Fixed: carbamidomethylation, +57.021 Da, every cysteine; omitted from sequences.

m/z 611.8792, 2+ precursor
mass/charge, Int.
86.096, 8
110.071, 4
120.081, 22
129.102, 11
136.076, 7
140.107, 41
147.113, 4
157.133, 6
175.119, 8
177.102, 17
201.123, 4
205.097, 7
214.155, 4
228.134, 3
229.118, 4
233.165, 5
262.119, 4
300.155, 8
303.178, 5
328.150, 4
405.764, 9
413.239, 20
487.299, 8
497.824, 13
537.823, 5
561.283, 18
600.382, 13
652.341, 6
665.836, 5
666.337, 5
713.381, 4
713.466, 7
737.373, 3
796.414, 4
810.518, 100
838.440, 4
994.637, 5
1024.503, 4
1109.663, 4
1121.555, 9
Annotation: 175.119 = y1 +R; 303.178 = y3 +AG; 487.299 = y4 +K(prop); 600.382 = y5 +L; 713.466 = y6 +I; 810.518 = y7 +P; 405.764 = y7^2; 994.637 = y8 +K(prop); 497.824 = y8^2; 1109.663 = y9 +D; 229.118 = b2 +ID; 413.239 = b3 +K(prop); 201.123 = a2; 300.155 = internal DK(prop); 86.096 = imm. L/I
Possible identities:
1) IDK(prop)PILK(prop)AGR (prob. 90%)
Molecular formula: C56H99N15O15 | Calculated mass: 1221.7445 Da | Mass error: -0.5 ppm | Matched intensity: 51% | Bond coverage: 8 of 9 | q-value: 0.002

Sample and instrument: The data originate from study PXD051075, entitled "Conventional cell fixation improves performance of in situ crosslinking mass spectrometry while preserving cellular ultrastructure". The study covers Escherichia coli and Homo sapiens. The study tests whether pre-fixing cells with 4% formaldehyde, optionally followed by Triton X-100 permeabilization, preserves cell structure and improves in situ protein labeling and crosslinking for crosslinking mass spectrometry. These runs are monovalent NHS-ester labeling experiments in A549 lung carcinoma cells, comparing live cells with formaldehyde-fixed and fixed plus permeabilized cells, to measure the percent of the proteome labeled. Sample details: strain: A549; material: cells; treatment: 4% formaldehyde fixation; dose: 1 mM labeling reagent; time: 30 min labeling; medium: Ham's F-12K with 10% FBS. Digestion: trypsin. Recorded with HCD fragmentation (instrument: Orbitrap Eclipse).